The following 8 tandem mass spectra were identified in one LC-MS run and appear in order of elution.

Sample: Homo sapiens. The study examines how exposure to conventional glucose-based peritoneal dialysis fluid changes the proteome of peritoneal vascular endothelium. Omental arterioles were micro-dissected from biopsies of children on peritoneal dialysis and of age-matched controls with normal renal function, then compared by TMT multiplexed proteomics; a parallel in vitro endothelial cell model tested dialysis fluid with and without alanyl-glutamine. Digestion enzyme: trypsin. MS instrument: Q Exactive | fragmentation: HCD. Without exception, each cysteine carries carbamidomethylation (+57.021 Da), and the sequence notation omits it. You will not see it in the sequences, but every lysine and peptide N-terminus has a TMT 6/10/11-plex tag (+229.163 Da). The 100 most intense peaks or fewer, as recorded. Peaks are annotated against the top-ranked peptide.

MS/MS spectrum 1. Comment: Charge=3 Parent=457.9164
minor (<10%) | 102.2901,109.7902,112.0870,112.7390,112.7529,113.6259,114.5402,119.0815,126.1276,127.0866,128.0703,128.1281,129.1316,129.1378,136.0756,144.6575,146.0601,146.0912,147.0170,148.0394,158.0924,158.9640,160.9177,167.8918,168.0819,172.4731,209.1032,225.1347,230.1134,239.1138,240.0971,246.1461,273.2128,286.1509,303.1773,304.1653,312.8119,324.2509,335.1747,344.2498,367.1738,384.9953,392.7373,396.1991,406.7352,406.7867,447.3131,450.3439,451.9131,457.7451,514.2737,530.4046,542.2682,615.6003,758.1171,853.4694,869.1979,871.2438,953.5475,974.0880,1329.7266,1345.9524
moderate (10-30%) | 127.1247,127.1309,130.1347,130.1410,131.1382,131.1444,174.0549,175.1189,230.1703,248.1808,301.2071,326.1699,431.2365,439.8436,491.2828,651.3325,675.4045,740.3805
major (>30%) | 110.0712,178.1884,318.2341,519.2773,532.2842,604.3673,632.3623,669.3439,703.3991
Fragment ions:
110.0712	imm H
112.0870	imm R-NH3
126.1276	reporter
127.1247	reporter
127.1309	reporter
128.1281	reporter
129.1316	reporter
129.1378	reporter
130.1347	reporter
130.1410	reporter
131.1382	reporter
131.1444	reporter
158.0924	y1-NH3
175.1189	y1
209.1032	int. AH
230.1134	int. TQ
230.1703	cleaved tag
239.1138	int. HT
273.2128	a1
286.1509	y2-NH3
301.2071	b1
303.1773	y2
326.1699	y5-H2O++
335.1747	y5++
367.1738	int. HTQ
431.2365	y3
451.9131	p-H2O+++
491.2828	a2
514.2737	y4-H2O
519.2773	b2
532.2842	y4
604.3673	a3
632.3623	b3
651.3325	y5-H2O
669.3439	y5
675.4045	a4
703.3991	b4
740.3805	y6
853.4694	y7
First choice: AW(diox)IAHTQQR
Est. probability: 0.90
Other possibilities: n/a
Mods: dioxidation on W2
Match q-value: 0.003
Neutral mass: 1370.727 Da

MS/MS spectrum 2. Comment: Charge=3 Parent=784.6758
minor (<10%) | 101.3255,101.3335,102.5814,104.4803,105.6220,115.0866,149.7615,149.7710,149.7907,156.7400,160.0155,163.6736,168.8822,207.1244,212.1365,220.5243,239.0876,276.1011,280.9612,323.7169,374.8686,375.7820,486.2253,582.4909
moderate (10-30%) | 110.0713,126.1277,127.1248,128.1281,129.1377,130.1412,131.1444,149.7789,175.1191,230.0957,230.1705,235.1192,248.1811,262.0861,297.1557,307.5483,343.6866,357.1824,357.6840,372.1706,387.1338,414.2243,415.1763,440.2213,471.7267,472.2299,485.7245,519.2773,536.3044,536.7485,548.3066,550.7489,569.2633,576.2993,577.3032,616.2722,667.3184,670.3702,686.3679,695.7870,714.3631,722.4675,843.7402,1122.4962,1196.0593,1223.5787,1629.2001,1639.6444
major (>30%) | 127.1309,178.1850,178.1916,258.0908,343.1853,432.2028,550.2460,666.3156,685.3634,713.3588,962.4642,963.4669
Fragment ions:
110.0713	imm H
126.1277	reporter
127.1248	reporter
127.1309	reporter
128.1281	reporter
129.1377	reporter
130.1412	reporter
131.1444	reporter
175.1191	y1
230.1705	cleaved tag
297.1557	int. PAQ
357.1824	b4++
357.6840	b4++ 13C
387.1338	int. PCE
415.1763	y3-NH3
432.2028	y3
485.7245	b6++
486.2253	b6++ 13C
519.2773	b2
548.3066	a3
550.2460	b7++
550.7489	b7++ 13C
569.2633	y4
576.2993	b3
577.3032	b3 13C
666.3156	y5
667.3184	y5 13C
685.3634	a4
686.3679	a4 13C
695.7870	b9++
713.3588	b4
714.3631	b4 13C
962.4642	y8
963.4669	y8 13C
1122.4962	y9
First choice: AW(diox)GHPCEMCPAQPHPCR
Est. probability: 0.90
Other possibilities: n/a
Mods: dioxidation on W2
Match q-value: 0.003
Neutral mass: 2351.006 Da

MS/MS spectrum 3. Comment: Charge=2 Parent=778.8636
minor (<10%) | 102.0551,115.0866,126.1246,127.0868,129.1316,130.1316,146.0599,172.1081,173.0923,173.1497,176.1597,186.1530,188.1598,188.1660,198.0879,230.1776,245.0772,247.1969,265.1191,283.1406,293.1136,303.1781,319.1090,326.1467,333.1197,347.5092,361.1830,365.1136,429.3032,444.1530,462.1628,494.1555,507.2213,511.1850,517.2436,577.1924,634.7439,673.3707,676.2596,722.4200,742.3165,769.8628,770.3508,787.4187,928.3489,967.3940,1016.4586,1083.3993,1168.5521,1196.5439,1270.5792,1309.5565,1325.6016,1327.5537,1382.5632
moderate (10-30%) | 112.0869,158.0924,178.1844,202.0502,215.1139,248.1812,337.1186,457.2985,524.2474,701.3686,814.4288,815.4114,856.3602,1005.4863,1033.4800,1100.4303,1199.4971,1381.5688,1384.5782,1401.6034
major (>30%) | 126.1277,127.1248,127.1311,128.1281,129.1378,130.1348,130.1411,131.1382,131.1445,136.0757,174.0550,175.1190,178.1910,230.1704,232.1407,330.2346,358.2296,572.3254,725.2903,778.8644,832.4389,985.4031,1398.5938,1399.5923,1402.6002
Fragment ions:
102.0551	imm E
112.0869	imm R-NH3
126.1246	reporter
126.1277	reporter
127.1248	reporter
127.1311	reporter
128.1281	reporter
129.1316	reporter
129.1378	reporter
130.1316	reporter
130.1348	reporter
130.1411	reporter
131.1382	reporter
131.1445	reporter
136.0757	imm Y
158.0924	y1-NH3
175.1190	y1
215.1139	y2-NH3
230.1704	cleaved tag
232.1407	y2
245.0772	int. DE
265.1191	int. YE-CO
293.1136	int. YE
330.2346	a1
333.1197	int. NW(diox)
358.2296	b1
361.1830	y3
429.3032	a2
444.1530	int. ENW(diox)-H2O
457.2985	b2
462.1628	int. ENW(diox)
507.2213	y4-NH3
511.1850	int. W(diox)YE
524.2474	y4
572.3254	b3
577.1924	int. DENW(diox)
673.3707	a4
701.3686	b4
725.2903	y5-NH3
742.3165	y5
769.8628	p-H2O++
770.3508	p-NH3++
778.8644	p++
787.4187	a5
815.4114	b5
856.3602	y6
967.3940	y7-H2O
985.4031	y7
1005.4863	a6
1016.4586	b6-NH3
1033.4800	b6
1083.3993	y8-NH3
1100.4303	y8
1168.5521	a7
1196.5439	b7
1199.4971	y9
First choice: QVDENW(diox)YEGR
Est. probability: 0.90
Other possibilities: n/a
Mods: dioxidation on W6
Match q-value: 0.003
Neutral mass: 1555.713 Da

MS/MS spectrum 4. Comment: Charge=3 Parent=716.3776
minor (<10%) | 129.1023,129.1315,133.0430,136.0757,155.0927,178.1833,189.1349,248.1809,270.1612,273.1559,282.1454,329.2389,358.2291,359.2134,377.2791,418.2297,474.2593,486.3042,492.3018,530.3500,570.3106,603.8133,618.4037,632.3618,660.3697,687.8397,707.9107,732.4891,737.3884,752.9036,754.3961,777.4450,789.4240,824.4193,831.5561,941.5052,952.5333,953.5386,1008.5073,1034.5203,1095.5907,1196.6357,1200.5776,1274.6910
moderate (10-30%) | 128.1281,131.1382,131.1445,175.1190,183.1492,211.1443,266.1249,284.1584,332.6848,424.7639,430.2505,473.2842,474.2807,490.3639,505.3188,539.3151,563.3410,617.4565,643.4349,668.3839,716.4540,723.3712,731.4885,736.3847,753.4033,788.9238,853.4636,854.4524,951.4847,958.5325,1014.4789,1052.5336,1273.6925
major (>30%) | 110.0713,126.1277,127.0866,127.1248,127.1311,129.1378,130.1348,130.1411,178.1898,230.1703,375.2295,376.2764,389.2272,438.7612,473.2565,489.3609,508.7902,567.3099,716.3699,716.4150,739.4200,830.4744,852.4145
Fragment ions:
110.0713	imm H
126.1277	reporter
127.1248	reporter
127.1311	reporter
128.1281	reporter
129.1315	reporter
129.1378	reporter
130.1348	reporter
130.1411	reporter
131.1382	reporter
131.1445	reporter
133.0430	imm C(cam)
136.0757	imm Y
230.1703	cleaved tag
284.1584	b3++
332.6848	b4++
359.2134	b1
376.2764	y1
377.2791	y1 13C
389.2272	b5++
430.2505	b2
438.7612	b6++
474.2807	b7++
505.3188	y2
508.7902	b8-H2O++
539.3151	a3
567.3099	b3
668.3839	y3
739.4200	y4
777.4450	b5
854.4524	y5
1014.4789	y6
1200.5776	y8
First choice: EAHPLVASVCN(deam)AYEK
Est. probability: 0.99
Other possibilities: n/a
Mods: deamidation on N11
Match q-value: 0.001
Neutral mass: 2146.111 Da

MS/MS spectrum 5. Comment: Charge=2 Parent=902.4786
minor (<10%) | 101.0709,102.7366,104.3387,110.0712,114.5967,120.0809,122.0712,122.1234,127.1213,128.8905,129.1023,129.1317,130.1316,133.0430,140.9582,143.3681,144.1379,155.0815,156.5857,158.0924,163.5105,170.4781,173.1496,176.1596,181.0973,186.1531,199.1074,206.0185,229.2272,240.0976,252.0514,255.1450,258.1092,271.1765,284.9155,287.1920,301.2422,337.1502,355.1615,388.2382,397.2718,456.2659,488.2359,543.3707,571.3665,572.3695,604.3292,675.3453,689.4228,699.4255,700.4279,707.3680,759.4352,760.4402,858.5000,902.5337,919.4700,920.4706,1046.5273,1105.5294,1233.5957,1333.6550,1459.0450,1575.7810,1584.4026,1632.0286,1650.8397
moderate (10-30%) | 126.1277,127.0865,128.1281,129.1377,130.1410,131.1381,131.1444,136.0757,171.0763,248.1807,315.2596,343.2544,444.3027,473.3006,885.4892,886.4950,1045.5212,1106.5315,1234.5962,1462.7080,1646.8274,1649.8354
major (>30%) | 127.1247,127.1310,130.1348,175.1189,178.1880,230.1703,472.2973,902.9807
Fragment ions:
101.0709	imm Q
126.1277	reporter
127.1213	reporter
127.1247	reporter
127.1310	reporter
128.1281	reporter
129.1317	reporter
129.1377	reporter
130.1316	reporter
130.1348	reporter
130.1410	reporter
131.1381	reporter
131.1444	reporter
133.0430	imm C(cam)
158.0924	y1-NH3
175.1189	y1
230.1703	cleaved tag
271.1765	y2-NH3
315.2596	a1
343.2544	b1
444.3027	a2
472.2973	b2
473.3006	b2 13C
543.3707	a3
571.3665	b3
572.3695	b3 13C
699.4255	b4
759.4352	y7
885.4892	b6
919.4700	y8
920.4706	y8 13C
1045.5212	b7
1046.5273	b7 13C
1105.5294	y10
1233.5957	y11
First choice: LQ(deam)VQGECPTSSVIR
Est. probability: 0.99
Other possibilities: n/a
Mods: deamidation on Q2
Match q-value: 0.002
Neutral mass: 1802.943 Da

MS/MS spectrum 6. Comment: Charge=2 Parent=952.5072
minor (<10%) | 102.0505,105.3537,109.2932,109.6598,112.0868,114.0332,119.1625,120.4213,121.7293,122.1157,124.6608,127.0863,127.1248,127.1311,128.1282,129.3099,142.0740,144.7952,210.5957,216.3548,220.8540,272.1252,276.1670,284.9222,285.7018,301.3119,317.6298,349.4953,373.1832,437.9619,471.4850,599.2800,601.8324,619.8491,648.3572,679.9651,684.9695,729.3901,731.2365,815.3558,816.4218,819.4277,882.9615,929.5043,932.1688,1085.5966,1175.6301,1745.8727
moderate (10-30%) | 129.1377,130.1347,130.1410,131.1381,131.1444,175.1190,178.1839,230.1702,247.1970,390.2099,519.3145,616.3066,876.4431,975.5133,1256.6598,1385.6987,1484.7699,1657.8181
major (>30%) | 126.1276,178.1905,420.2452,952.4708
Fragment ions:
112.0868	imm R-NH3
126.1276	reporter
127.1248	reporter
127.1311	reporter
128.1282	reporter
129.1377	reporter
130.1347	reporter
130.1410	reporter
131.1381	reporter
131.1444	reporter
175.1190	y1
230.1702	cleaved tag
373.1832	y4-NH3
390.2099	y4
420.2452	b1
519.3145	b2
599.2800	y6-NH3
616.3066	y6
648.3572	b3
729.3901	y7
816.4218	y8
819.4277	b5
876.4431	b6
929.5043	y9
975.5133	b7
1085.5966	y11
1175.6301	b9
1256.6598	y13
1385.6987	y14
1484.7699	y15
First choice: W(kyn)VEGNGVLSLPEGTGR
Est. probability: 0.90
Other possibilities: n/a
Mods: oxidation to kynurenine on W1
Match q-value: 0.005
Neutral mass: 1903.000 Da

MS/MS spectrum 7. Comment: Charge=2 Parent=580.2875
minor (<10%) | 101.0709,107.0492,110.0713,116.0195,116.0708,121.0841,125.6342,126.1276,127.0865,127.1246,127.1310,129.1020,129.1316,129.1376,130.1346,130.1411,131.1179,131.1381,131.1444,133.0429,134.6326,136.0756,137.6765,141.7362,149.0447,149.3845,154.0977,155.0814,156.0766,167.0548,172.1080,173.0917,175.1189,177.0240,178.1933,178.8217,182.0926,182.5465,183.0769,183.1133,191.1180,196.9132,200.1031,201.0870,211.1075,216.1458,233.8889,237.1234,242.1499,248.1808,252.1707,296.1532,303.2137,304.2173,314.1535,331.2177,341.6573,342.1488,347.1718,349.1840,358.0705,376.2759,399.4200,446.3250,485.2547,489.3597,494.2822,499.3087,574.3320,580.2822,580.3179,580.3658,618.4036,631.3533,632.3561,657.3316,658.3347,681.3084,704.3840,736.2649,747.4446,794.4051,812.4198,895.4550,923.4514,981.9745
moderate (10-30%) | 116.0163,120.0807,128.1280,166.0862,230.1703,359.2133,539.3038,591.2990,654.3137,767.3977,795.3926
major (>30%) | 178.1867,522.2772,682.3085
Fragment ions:
101.0709	imm Q
120.0807	imm F
121.0841	imm F 13C
126.1276	reporter
127.1246	reporter
127.1310	reporter
128.1280	reporter
129.1316	reporter
129.1376	reporter
130.1346	reporter
130.1411	reporter
131.1381	reporter
131.1444	reporter
133.0429	imm C(cam)
136.0756	imm Y
166.0862	y1
172.1080	int. QA-CO
200.1031	int. QA
230.1703	cleaved tag
237.1234	y2
242.1499	int. IQ
331.2177	a1
347.1718	y3-H2O
359.2133	b1
494.2822	a2
522.2772	b2
654.3137	a3
682.3085	b3
767.3977	a4
795.3926	b4
895.4550	a5
923.4514	b5
First choice: EYCIQAF
Est. probability: 0.98
Other possibilities: n/a
Mods: only the fixed ones
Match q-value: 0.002
Neutral mass: 1158.560 Da

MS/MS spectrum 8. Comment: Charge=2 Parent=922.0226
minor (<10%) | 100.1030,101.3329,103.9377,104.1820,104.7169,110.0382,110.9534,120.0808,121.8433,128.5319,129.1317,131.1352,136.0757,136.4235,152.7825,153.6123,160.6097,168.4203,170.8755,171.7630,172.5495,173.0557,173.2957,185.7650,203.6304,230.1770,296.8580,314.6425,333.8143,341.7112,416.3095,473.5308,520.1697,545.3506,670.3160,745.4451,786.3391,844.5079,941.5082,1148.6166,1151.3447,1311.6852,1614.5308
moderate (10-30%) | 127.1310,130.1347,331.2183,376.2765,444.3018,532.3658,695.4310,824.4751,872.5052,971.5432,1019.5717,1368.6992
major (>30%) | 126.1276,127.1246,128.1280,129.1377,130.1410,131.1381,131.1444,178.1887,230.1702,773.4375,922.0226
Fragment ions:
120.0808	imm F
126.1276	reporter
127.1246	reporter
127.1310	reporter
128.1280	reporter
129.1317	reporter
129.1377	reporter
130.1347	reporter
130.1410	reporter
131.1352	reporter
131.1381	reporter
131.1444	reporter
136.0757	imm Y
230.1702	cleaved tag
331.2183	b1
376.2765	y1
416.3095	a2
444.3018	b2
532.3658	y3
545.3506	b3
695.4310	y4
745.4451	a6
773.4375	b6
824.4751	y5
844.5079	a7
872.5052	b7
922.0226	p++
971.5432	y6
1019.5717	b8
1148.6166	b9
1311.6852	b10
1368.6992	b11
First choice: TLTGGNVFEYGVK
Est. probability: 0.99
Other possibilities: n/a
Mods: only the fixed ones
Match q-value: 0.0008
Neutral mass: 1842.031 Da